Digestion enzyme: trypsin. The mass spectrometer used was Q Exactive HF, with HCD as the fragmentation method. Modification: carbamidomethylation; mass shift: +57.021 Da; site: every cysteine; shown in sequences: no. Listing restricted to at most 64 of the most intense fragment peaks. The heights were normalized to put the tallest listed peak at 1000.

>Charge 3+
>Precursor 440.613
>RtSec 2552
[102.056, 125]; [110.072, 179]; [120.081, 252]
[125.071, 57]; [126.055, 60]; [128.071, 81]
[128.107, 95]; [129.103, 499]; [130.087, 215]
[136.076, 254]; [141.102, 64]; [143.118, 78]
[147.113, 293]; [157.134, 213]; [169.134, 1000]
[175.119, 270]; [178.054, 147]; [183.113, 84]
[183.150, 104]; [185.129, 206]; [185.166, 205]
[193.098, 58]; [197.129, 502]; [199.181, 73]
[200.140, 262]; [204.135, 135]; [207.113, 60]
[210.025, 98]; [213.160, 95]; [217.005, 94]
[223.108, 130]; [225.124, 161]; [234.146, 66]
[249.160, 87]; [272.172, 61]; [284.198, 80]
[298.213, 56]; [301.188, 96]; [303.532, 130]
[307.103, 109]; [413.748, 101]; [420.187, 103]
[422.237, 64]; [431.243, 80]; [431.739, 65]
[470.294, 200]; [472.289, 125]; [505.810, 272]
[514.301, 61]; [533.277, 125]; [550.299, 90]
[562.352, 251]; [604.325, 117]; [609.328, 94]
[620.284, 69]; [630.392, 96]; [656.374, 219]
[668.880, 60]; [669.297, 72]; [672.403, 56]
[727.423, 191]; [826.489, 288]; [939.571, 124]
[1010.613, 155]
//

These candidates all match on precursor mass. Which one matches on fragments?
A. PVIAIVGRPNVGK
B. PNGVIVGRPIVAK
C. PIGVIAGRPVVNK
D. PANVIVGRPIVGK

Which one? A, PVIAIVGRPNVGK. Match counts for b and y ions: 12 for A, 1 for B, 1 for C and 2 for D.

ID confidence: 99%
Ions assigned: {"y1": 147.11, "y2": 204.14, "y5": 514.30, "y7": 727.42, "y8": 826.49, "y8++": 413.75, "y9": 939.57, "y9++": 470.29, "y10": 1010.61, "y10++": 505.81, "y11++": 562.35, "b2": 197.13, "y1-H2O": 129.10, "y1-NH3": 130.09, "a2": 169.13, "VIA internal": 284.20, "IAI internal": 298.21}